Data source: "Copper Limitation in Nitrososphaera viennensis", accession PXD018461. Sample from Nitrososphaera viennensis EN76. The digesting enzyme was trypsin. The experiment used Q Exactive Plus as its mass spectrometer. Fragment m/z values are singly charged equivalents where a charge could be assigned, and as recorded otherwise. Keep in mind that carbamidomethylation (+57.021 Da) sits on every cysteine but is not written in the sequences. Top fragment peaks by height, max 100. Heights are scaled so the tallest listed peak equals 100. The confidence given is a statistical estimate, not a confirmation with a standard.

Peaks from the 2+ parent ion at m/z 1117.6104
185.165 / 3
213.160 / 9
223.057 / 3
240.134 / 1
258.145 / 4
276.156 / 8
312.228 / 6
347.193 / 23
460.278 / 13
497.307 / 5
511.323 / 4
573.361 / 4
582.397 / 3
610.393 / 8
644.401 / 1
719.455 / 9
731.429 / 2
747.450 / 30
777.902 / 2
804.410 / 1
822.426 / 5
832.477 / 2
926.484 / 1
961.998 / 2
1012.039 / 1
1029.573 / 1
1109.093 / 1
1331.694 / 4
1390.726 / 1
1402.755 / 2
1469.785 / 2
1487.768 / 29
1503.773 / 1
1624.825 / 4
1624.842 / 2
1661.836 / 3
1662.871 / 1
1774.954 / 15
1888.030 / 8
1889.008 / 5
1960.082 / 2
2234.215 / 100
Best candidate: IVVAGGLHPGQSTNATSALIAEK (confidence 99%)
Mods: none
Molecular formula: C97H164N28O32
Monoisotopic mass: 2233.2066 Da
Error: -0.2 ppm
Bond coverage: 16 of 22
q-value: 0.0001
Measured neutral mass: 2233.206 Da
Residues the ladder does not order: I1-V2, G10-Q11, S12-N14, E22-K23
Peak labels:
185.17 a2
213.16 b2
258.15 y2-18
276.16 y2
312.23 b3
347.19 y3
460.28 y4
497.31 b6
573.36 y5
582.40 a7
610.39 b7
644.40 y6
719.46 a8
731.43 y7
747.45 b8
804.41 y16-17^2
822.43 b18-18^2
832.48 y8
926.48 y19^2
962.00 y20^2
1029.57 b11
1109.09 parent-17^2
1331.69 b14
1390.73 y14
1402.76 b15
1487.77 y15
1503.77 b16
1624.83 y16
1774.95 b19
1888.03 b20
2234.22 parent